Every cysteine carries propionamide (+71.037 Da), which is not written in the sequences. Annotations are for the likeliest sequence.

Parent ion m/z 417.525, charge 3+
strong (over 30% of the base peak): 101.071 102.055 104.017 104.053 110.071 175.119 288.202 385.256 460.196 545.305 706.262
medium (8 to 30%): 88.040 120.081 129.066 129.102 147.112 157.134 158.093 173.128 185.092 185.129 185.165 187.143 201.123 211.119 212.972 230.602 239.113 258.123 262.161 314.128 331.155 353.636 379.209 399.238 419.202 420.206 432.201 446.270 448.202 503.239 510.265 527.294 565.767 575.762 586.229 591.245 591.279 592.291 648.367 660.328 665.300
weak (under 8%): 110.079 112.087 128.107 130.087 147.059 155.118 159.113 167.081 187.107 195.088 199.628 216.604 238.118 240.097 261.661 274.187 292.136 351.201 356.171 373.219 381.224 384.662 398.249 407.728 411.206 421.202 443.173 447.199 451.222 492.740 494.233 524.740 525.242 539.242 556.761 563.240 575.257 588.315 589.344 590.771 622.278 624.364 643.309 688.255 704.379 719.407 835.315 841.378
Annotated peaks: 175.119 y1 +R, 288.202 y2 +I, 545.305 y4 +EQ, 660.328 y5 +D, 331.155 b2 +CR, 460.196 b3 +E, 230.602 b3++, 591.245 b4 +M, 706.262 b5 +D, 353.636 b5++, 835.315 b6 +E, 158.093 y1-NH3, 398.249 y3-H2O, 399.238 y3-NH3, 527.294 y4-H2O, 643.309 y5-NH3, 314.128 b2-NH3, 443.173 b3-NH3, 688.255 b5-H2O, 147.059 a1, 432.201 a3, 563.240 a4, 88.040 immonium D, 101.071 immonium Q, 102.055 immonium E, 104.053 immonium M, 112.087 immonium R-NH3
Peptide call: CREMDEQIR - 0.99
PTMs: only the fixed ones; Bond coverage: 7 of 8; Precursor neutral mass: 1249.553 Da

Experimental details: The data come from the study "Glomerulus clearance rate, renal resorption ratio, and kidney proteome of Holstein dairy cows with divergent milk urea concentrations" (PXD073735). In terms of species, the sample is from Bos taurus. Sample details: strain: German Holstein; material: kidney cortex and medulla; medium: total mixed ration, 15% crude protein. The enzyme used for digestion was trypsin. The instrument was Q Exactive HF.